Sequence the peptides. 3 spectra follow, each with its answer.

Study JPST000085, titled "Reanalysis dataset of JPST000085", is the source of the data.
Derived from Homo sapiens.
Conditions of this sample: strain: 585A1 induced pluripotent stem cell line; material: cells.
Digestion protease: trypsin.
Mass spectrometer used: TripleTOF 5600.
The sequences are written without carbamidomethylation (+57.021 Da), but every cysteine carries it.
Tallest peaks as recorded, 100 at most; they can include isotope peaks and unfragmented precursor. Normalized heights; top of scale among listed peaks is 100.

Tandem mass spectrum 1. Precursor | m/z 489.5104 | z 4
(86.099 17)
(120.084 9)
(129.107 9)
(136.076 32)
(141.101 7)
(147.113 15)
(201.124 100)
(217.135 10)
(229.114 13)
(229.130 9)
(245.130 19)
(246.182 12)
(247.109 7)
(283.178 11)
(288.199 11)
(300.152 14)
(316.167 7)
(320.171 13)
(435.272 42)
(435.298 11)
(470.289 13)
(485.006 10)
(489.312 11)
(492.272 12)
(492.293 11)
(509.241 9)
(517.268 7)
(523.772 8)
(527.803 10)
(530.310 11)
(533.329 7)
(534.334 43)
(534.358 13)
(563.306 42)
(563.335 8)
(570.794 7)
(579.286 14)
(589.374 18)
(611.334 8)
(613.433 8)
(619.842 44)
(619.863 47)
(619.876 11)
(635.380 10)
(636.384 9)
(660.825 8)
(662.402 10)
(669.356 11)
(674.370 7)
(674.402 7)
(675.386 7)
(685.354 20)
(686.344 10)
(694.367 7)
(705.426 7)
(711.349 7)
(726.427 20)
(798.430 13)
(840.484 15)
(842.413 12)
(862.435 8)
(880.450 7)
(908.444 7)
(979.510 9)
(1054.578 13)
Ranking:
* FPAPGKPGNYQYTVFLR	probable
Observed mass: 1954.012 Da
Annotated peaks: 288.199 -> y2 +LR, 435.272 -> y3 +F, 534.334 -> y4 +V, 635.380 -> y5 +T, 245.130 -> b2 +FP, 316.167 -> b3 +A, 579.286 -> b11²⁺, 660.825 -> b12²⁺ +Y, 711.349 -> b13²⁺ +T, 217.135 -> a2, 485.006 -> precursor-H2O⁴⁺, 283.178 -> int. PGK, 86.099 -> imm. L/I, 120.084 -> imm. F, 136.076 -> imm. Y, 636.384 -> y5 13C

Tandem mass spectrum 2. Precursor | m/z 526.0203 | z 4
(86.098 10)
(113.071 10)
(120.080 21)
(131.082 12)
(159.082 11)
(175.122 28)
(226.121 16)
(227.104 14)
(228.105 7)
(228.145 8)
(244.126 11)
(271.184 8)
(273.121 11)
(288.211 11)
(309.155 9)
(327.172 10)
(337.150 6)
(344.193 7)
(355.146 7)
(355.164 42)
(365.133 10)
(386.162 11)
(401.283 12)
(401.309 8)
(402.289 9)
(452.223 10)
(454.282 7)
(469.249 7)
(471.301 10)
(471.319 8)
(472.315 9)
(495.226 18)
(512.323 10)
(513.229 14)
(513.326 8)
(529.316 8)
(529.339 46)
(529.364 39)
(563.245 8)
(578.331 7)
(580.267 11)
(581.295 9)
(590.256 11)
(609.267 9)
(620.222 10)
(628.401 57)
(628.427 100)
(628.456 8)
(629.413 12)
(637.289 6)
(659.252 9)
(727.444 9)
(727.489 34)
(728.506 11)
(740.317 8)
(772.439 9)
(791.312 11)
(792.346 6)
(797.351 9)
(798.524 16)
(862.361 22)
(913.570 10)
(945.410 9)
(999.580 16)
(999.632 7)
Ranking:
* GTPEQPQCGFSNAVVQILR	probable
Observed mass: 2100.052 Da
Annotated peaks: 175.122 -> y1 +R, 401.283 -> y3 +IL, 529.339 -> y4 +Q, 628.401 -> y5 +V, 727.489 -> y6 +V, 798.524 -> y7 +A, 999.580 -> y9 +SN, 513.229 -> b5, 512.323 -> y4-NH3, 495.226 -> b5-H2O, 131.082 -> a2, 86.098 -> imm. L/I, 120.080 -> imm. F

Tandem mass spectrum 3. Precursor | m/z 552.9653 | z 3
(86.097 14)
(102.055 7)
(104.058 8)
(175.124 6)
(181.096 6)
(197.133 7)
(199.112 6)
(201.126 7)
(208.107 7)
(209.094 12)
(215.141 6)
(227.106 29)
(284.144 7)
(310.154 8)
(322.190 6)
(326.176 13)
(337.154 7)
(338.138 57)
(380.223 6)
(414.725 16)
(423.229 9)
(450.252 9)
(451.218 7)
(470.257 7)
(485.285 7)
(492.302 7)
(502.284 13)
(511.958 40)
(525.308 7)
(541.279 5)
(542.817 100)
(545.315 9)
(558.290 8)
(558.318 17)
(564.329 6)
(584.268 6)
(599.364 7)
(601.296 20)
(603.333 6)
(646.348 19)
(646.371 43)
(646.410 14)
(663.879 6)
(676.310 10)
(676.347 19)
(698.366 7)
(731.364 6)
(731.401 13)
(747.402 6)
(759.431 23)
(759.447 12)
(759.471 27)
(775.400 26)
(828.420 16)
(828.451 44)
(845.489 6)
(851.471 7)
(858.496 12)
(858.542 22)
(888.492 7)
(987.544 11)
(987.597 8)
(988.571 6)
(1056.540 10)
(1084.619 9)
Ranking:
* LSVELDTAPTLDLNR	probable
Observed mass: 1655.874 Da
Annotated peaks: 731.401 -> y6, 828.451 -> y7 +P, 414.725 -> y7²⁺, 450.252 -> y8²⁺ +A, 558.290 -> y10²⁺ +DT, 201.126 -> b2 +LS, 86.097 -> imm. L/I, 102.055 -> imm. E